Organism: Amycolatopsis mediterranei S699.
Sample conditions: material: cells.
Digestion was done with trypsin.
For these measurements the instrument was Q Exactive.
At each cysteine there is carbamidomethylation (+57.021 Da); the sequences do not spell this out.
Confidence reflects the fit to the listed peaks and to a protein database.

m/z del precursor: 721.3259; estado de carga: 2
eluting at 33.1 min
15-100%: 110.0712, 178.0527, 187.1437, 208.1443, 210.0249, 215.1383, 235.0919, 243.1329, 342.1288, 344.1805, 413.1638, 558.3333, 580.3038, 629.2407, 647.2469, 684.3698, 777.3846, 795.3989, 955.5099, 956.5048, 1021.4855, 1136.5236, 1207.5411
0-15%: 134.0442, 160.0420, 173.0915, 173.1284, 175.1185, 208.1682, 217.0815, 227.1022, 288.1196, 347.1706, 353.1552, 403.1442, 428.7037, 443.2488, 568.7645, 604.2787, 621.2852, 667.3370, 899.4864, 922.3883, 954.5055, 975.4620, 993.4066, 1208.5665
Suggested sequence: TLEVHSQPEDATD (99%)
Modifications: none
Chemical formula: C59H92N16O26
Theoretical neutral mass: 1440.6369 Da
Error: +0.3 ppm
Share of listed intensity explained: 70%
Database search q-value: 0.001
Protein match: 6-deoxyerythronolide-B synthase (RAM_03170, A0A9R0NR77)
Precursor neutral mass: 1440.637 Da
Matched peaks: imm H 110.0712; y1 134.0442; int AT 173.0915; a2 187.1437; b2 215.1383; y2-H2O 217.0815; int PE 227.1022; y2 235.0919; int LE 243.1329; y3-H2O 288.1196; int PED 342.1288; b3 344.1805; int HSQ 353.1552; y4-H2O 403.1442; int PEDA 413.1638; b4 443.2488; b10^2 568.7645; b5 580.3038; b11^2 604.2787; y6-H2O 629.2407; y6 647.2469; b6 667.3370; b7-H2O 777.3846; b7 795.3989; b9 1021.4855; b10 1136.5236; b11 1207.5411